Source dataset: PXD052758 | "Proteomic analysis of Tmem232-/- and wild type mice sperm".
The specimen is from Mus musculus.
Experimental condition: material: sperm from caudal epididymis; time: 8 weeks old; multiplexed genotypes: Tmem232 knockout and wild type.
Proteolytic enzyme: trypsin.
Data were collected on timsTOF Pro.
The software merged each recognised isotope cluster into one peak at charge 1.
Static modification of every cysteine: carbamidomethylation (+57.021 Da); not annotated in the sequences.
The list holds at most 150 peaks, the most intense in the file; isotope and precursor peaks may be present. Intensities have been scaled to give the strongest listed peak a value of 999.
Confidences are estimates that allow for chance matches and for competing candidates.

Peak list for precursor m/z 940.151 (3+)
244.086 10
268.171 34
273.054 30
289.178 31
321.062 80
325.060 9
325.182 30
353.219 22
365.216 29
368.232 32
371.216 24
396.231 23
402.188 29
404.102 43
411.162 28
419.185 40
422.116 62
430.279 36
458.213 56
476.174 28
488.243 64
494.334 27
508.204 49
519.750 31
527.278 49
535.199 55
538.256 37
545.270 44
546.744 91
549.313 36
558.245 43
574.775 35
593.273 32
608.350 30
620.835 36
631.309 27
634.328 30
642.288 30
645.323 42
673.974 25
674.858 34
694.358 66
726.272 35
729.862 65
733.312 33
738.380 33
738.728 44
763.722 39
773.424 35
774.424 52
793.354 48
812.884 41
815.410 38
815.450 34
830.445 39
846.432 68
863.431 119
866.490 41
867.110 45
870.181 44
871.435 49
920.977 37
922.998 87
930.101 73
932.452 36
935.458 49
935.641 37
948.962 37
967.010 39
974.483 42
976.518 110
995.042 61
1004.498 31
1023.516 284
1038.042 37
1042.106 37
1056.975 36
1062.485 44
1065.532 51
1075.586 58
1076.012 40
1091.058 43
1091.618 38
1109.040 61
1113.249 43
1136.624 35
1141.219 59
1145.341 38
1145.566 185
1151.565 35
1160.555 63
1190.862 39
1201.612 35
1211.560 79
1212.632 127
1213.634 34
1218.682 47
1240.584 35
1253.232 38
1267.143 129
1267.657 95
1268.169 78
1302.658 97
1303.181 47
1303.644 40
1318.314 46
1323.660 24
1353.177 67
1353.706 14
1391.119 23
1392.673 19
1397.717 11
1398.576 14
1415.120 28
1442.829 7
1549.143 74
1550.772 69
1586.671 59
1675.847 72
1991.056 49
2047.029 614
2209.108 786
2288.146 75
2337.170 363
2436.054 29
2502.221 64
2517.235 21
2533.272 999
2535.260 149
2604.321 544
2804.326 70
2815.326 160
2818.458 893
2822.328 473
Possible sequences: {"ITAPVQYGGSGLGYLEHVLVMEEISR": "99%"}
Chemical formula: C126H200N32O39S
Share of listed intensity explained: 46%
Cleavages seen: 13 of 25
From protein: Isovaleryl-CoA dehydrogenase, mitochondrial (Ivd, Q9JHI5)
Position in protein: 93-118
Organism: Mus musculus
Cleavage: one end was not made by the enzyme
Stretches of unproven order: P4-V5, G9-S10, G11-G13, Y14-E16, V20-R26
Peaks accounted for: b3-H2O = 268.171, b4-H2O = 365.216, int(PVQYG) = 545.270, b7 = 773.424, b8 = 830.445, y7 = 863.431, y16^2 = 922.998, b10 = 974.483, y8 = 976.518, y19^2 = 1023.516, y9 = 1075.586, y21-NH3^2 = 1160.555, b13 = 1201.612, y10 = 1212.632, y10 M+1 = 1213.634, y23^2 = 1267.143, y24^2 = 1302.658, y11-H2O = 1323.660, y25^2 = 1353.177, y20 = 2209.108, y21 = 2337.170, y23 = 2533.272, y24 = 2604.321, precursor = 2818.458